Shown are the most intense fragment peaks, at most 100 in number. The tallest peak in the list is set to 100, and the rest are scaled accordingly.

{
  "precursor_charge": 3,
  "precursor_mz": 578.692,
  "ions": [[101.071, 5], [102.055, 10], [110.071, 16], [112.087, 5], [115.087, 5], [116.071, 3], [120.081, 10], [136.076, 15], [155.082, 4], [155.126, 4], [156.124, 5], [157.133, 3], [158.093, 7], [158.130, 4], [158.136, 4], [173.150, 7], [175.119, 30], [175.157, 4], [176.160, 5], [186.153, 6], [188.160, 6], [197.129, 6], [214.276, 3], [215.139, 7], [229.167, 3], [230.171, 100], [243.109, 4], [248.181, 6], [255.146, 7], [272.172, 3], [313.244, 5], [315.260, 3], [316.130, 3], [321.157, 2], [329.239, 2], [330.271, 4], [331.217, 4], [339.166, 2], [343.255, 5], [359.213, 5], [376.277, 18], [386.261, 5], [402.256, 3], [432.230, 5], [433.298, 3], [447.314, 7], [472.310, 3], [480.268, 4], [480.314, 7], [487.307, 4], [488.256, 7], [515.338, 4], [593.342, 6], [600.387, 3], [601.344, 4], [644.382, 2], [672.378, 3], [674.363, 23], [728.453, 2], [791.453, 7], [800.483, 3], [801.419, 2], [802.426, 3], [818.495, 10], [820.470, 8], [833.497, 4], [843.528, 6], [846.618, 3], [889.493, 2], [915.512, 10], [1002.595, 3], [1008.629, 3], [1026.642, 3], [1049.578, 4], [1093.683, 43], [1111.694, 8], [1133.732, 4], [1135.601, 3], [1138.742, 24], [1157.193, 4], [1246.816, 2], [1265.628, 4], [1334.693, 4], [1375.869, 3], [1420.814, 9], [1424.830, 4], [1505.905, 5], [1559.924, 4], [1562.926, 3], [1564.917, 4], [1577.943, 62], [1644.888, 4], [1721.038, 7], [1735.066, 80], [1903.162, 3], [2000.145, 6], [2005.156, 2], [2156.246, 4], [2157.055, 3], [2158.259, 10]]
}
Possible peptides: {"[+229.1629]-EELAELSK[+229.1629]K[+229.1629]": "90%"}
Modified residues: a TMT 6/10/11-plex tag on the N-terminus, a TMT 6/10/11-plex tag on K8 and a TMT 6/10/11-plex tag on K9
Molecular formula: C69[13C]12H139N14[15N]3O23
Theoretical neutral mass: 1733.0543 Da
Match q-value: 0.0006
From protein: Tetratricopeptide repeat protein 19, mitochondrial (TTC19, Q6DKK2)
Position in protein: 362-370
Observed mass: 1733.054 Da
Explained peaks: 376.28: y(1), 1133.73: y(6), 1246.82: y(7), 1375.87: y(8), 359.21: b(1), 488.26: b(2), 601.34: b(3), 672.38: b(4), 801.42: b(5), 331.22: a(1), 644.38: a(4), 102.06: imm(E), 230.17: cleaved tag

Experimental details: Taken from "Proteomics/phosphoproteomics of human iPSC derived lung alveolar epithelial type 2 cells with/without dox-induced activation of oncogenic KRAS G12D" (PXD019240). This one is from Homo sapiens. The sample: strain: iPSC line with NKX2-1 GFP and SFTPC tdTomato reporters; material: iPSC-derived alveolar epithelial type 2 cells; genotype: doxycycline-inducible KRAS G12D in AAVS1; extract: whole proteome; tmt mix: doxycycline vs vehicle. Digested with trypsin. Acquisition instrument: Q Exactive HF-X. Fragment m/z values are singly charged equivalents where a charge could be assigned, and as recorded otherwise.